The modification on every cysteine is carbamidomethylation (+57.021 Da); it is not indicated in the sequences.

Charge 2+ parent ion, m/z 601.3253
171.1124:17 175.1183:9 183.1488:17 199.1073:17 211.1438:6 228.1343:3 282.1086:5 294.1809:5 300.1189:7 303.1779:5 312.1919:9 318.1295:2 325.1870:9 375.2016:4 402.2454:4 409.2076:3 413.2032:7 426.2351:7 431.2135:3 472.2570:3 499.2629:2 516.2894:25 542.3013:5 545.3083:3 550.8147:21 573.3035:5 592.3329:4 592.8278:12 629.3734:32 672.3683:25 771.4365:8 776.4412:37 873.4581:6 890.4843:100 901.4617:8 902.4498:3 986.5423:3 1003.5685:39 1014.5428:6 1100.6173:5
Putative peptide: (ac)-TSSLVPISEAR [fairly high, 90%]
Mods: acetylation on the N-terminus
Elemental formula: C51H88N14O19
Monoisotopic mass: 1200.6350 Da
Error: +0.9 ppm
Matched intensity: 13%
Bond coverage: 5 of 10
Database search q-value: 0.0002
Precursor neutral mass: 1200.636 Da
Ion assignments:
- y1, 175.12
- b3-H2O, 300.12
- b3, 318.13
- y3, 375.20
- b4-H2O, 413.20
- b4, 431.21
- y6, 672.37
- y7, 771.44

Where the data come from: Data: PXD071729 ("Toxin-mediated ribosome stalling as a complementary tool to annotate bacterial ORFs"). Sample species: Mycobacterium tuberculosis H37Rv. Digestion was done with trypsin. Spectra were acquired on Orbitrap Eclipse.